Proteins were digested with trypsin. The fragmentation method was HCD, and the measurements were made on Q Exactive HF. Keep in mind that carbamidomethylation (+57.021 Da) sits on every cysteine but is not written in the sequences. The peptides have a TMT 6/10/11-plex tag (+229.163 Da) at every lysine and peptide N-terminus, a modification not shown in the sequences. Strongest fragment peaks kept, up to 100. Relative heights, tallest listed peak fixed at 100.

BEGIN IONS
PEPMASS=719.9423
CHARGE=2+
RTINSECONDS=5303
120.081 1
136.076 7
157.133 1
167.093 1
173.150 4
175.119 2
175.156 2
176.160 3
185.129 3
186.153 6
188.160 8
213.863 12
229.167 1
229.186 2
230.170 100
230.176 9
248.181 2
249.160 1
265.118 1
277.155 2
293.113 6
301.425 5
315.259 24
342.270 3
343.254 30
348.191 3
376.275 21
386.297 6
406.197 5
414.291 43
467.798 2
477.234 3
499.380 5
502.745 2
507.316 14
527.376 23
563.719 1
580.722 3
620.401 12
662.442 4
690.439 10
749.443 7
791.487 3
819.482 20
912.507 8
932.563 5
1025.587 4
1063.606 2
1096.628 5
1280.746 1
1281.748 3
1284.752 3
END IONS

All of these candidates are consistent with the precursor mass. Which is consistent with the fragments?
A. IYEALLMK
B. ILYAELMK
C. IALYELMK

The answer is IALYELMK, option C. Count of matched b and y ions: 8 for A, 10 for B and 14 for C.

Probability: 99%
Peak labels: 136.076: Imm-Y; 157.133: int. AL-28; 185.129: int. AL; 230.170: tag ion; 249.160: int. LY-28; 265.118: int. YE-28; 277.155: int. LY; 293.113: int. YE; 315.259: a1; 343.254: b1; 348.191: int. ALY; 376.275: y1; 386.297: a2; 406.197: int. LYE; 414.291: b2; 477.234: int. ALYE; 499.380: a3; 507.316: y2; 527.376: b3; 620.401: y3; 662.442: a4; 690.439: b4; 749.443: y4; 791.487: a5; 819.482: b5; 912.507: y5; 932.563: b6; 1025.587: y6; 1063.606: b7; 1096.628: y7